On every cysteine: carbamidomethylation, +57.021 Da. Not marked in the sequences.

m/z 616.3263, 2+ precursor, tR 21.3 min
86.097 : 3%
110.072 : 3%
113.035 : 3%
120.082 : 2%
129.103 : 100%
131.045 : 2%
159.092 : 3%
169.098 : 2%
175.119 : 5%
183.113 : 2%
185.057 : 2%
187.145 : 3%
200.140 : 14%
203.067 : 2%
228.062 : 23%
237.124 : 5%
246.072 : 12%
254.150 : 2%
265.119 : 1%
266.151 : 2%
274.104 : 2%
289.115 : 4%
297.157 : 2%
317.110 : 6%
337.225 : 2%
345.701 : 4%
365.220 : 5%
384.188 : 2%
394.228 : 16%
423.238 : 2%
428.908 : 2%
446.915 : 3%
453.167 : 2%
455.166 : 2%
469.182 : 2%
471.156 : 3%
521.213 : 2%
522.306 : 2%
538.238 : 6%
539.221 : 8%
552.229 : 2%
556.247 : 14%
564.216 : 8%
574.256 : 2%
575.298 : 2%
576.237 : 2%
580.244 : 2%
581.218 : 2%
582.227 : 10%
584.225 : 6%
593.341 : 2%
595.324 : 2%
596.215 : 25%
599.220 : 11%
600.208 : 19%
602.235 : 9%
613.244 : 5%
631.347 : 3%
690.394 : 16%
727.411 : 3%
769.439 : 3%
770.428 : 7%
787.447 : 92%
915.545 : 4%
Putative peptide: [Carbamyl]-SDAKPPAVFTR (prob. 99%)
Modifications: carbamylation on the N-terminus
Molecular formula: C54H86N16O17
Theoretical neutral mass: 1230.6357 Da
Observed mass: 1230.638 Da
Order not fixed by the main ion series: F9-T10
Annotated peaks: 787.447 is y7; 228.062 is b2-H2O; 394.228 is y7²⁺; 690.394 is y6; 246.072 is b2; 770.428 is y7-NH3; 317.110 is b3; 175.119 is y1; 365.220 is int PPAV; 915.545 is y8; 345.701 is y6²⁺; 289.115 is a3; 769.439 is y7-H2O; 120.082 is imm F; 266.151 is int PPA; 593.341 is y5; 522.306 is y4; 423.238 is y3; 131.045 is b1

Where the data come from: Sample: Homo sapiens. Recorded for this sample: material: lung tissue; clinical group: adjacent non-tumor lung; method: label-free LC-MS/MS, Q Exactive, basic reversed-phase fractionation; fraction: bRPLC fraction 10. Peptides were produced with trypsin as the protease. Precursor fragmentation: HCD.